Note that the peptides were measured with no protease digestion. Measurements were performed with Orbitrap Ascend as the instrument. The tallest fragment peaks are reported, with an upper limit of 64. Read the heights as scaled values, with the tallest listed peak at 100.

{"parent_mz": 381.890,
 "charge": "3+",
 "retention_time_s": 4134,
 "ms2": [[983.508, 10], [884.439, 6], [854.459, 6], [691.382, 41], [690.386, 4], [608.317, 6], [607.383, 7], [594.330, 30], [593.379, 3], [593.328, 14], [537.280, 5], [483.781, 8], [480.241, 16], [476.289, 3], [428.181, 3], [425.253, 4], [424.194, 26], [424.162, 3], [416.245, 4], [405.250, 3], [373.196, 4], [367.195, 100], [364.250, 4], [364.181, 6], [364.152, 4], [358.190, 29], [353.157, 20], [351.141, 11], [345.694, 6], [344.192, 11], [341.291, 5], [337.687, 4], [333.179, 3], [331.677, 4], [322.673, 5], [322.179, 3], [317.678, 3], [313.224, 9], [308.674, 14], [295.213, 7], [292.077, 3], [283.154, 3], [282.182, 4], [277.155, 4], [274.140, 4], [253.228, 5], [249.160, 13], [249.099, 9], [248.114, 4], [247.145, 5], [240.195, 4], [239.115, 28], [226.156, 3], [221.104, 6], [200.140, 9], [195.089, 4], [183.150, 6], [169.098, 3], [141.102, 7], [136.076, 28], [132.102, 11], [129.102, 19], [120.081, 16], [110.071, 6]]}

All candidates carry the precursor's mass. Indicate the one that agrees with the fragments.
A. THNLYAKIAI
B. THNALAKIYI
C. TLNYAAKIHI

B, sequence THNALAKIYI.

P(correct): 0.99
Fragment matches:
110.071,imm. H
132.102,y1
136.076,imm. Y
221.104,b2-H2O
239.115,b2
277.155,y2-H2O
313.224,int. LAK
353.157,b3
405.250,int. KIY
416.245,b8-H2O²⁺
424.194,b4
425.253,b8²⁺
476.289,int. AKIY
537.280,b5
607.383,y5
608.317,b6